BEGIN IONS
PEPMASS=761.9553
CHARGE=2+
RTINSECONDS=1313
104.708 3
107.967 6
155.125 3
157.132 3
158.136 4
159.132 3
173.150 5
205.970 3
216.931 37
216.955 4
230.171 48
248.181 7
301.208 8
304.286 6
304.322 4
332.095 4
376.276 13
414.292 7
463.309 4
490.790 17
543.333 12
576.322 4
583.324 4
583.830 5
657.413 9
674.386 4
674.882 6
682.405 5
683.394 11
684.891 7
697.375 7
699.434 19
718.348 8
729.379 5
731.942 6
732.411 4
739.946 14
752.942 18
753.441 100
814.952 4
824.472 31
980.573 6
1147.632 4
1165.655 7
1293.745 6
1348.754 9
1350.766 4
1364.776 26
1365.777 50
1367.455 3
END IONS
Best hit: (+229.16)-ALERPYTSK(+229.16)
Confidence in the match: highly likely, 95%
Elemental formula: C63[13C]8H117N15[15N]2O19; Theoretical neutral mass: 1521.8921 Da; Precursor error: +2.6 ppm; Intensity explained: 49%; Bond coverage: 6 of 8; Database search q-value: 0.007; From protein: N-acetylneuraminate-9-phosphate synthase (Nans, A0A8I6GKW3); Organism: Rattus norvegicus; Measured neutral mass: 1521.896 Da
Fragment annotation: 376.276: y1, 463.309: y2, 824.472: y5, 980.573: y6, 490.790: y6^2+, 301.208: b1, 414.292: b2, 543.333: b3, 699.434: b4, 1147.632: b8, 682.405: b4-NH3, 752.942: p-H2O^2+, 753.441: p-NH3^2+, 230.171: tag ion

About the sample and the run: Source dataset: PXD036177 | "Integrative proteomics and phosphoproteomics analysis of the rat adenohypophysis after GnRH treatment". Organism(s): Rattus norvegicus. The study asks how gonadotropin-releasing hormone (GnRH) stimulation changes protein abundance and protein phosphorylation in the rat adenohypophysis, in relation to FSH synthesis and secretion. Male rats received a GnRH analog (gonadorelin) or served as negative controls, three pooled replicates per group. Samples were TMT-labelled, combined, fractionated by high-pH HPLC and analysed for the proteome and an IMAC-enriched phosphoproteome. The sample: material: adenohypophysis; multiplexed conditions: negative control and GnRH (gonadorelin) treated. The proteins underwent trypsin digestion. Fragmentation was carried out by HCD, with Q Exactive HF as the instrument.